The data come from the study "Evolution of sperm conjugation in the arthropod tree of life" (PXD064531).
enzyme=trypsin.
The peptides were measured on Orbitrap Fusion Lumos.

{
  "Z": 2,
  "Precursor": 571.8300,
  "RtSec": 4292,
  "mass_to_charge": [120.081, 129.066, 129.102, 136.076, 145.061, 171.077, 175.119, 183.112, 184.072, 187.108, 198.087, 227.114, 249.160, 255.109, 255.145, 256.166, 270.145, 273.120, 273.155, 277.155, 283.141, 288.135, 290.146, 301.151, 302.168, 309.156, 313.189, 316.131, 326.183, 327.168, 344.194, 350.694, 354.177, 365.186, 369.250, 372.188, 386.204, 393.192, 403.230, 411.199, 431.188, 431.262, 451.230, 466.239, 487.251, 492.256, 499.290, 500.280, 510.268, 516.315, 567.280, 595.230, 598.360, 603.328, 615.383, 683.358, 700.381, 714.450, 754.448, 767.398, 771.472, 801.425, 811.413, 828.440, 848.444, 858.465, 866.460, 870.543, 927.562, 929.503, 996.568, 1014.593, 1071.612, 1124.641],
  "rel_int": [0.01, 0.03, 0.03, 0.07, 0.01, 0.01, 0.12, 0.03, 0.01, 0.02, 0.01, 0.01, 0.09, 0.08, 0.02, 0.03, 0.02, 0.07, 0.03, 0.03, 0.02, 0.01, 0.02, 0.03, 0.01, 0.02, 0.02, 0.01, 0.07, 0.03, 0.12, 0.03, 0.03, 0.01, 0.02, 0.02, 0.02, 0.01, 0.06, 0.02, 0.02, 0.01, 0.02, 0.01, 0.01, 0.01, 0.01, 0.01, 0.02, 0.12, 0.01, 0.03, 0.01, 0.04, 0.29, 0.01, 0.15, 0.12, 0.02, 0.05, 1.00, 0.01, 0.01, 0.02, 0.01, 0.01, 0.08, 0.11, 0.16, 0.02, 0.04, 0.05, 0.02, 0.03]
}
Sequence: AGSGVGVVLLDR
Confidence in the match: 0.99
Competing matches: none in contention
PTMs: none
Monoisotopic mass: 1141.6455 Da
Bonds covered: 11 of 11
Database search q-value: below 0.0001
Order not shown by the fragments: none
Ions assigned:
y7 771.472
y5 615.383
y9 927.562
y6 714.450
y4 516.315
a5 344.194
y1 175.119
y8 870.543
b4-H2O 255.109
b4 273.120
y3 403.230
y10 1014.593
VGV internal 256.166
b2 129.066
b5-H2O 354.177
GSGV internal 301.151
b5 372.188
b6-H2O 411.199
b7-H2O 510.268
y11 1071.612
GVGV internal 313.189
y2 290.146
y3-NH3 386.204
GVVL internal 369.250
y7-NH3 754.448
b3-H2O 198.087
GS internal 145.061
y5-NH3 598.360
y4-NH3 499.290
Likely co-fragmented peptide: YIVSLTTMSK (2+), giving b2 277.155, y3 365.186, y5 567.280, y7 767.398, y8 866.460